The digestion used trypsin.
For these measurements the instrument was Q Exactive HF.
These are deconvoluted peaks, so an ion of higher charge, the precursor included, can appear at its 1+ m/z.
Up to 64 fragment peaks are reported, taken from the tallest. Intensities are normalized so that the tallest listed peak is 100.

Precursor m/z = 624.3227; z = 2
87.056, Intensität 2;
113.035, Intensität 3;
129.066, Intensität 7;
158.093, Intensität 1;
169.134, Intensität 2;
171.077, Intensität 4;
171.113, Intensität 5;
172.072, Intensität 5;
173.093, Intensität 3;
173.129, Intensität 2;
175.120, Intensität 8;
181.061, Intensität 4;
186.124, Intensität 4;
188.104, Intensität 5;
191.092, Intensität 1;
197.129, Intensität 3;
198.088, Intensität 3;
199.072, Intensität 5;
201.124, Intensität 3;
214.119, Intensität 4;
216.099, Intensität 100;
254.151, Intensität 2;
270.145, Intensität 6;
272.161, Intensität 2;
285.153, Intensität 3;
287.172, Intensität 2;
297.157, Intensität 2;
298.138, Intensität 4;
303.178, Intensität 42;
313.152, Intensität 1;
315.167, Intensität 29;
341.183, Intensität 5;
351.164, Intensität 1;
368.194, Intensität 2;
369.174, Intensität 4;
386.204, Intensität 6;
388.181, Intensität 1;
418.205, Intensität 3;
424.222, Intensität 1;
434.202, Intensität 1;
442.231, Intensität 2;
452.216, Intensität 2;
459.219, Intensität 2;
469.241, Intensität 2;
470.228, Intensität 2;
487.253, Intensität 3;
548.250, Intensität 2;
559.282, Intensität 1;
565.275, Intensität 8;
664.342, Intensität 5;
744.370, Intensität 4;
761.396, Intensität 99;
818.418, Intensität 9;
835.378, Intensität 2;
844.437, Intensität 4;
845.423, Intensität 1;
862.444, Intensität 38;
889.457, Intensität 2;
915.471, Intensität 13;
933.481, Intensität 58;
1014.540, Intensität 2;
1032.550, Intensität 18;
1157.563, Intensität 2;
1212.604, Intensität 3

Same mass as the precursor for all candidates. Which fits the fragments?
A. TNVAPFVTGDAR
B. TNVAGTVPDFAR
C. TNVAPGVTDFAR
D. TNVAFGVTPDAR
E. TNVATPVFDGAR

E fits best. Match counts for b and y ions: 8 for A, 7 for B, 7 for C, 8 for D and 13 for E.

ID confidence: 99%
Peak annotations:
ion	m/z
imm. N	87.056
int(GA)	129.066
y1-NH3	158.093
int(PV-CO)	169.134
int(VA)	171.113
int(AT)	173.093
y1	175.120
int(NV-CO)	186.124
a2	188.104
int(PV)	197.129
b2-H2O	198.088
b2-NH3	199.072
int(NV)	214.119
b2	216.099
int(VAT-H2O)	254.151
int(ATP)	270.145
int(VAT)	272.161
a3	287.172
b3-H2O	297.157
b3-NH3	298.138
y3	303.178
b3	315.167
b4-H2O	368.194
b4-NH3	369.174
b4	386.204
y4	418.205
b5-H2O	469.241
b5-NH3	470.228
b5	487.253
y5-NH3	548.250
y5	565.275
y6	664.342
y7-NH3	744.370
y7	761.396
y8-H2O	844.437
y8-NH3	845.423
y8	862.444
y9-H2O	915.471
y9	933.481
y10-H2O	1014.540
y10	1032.550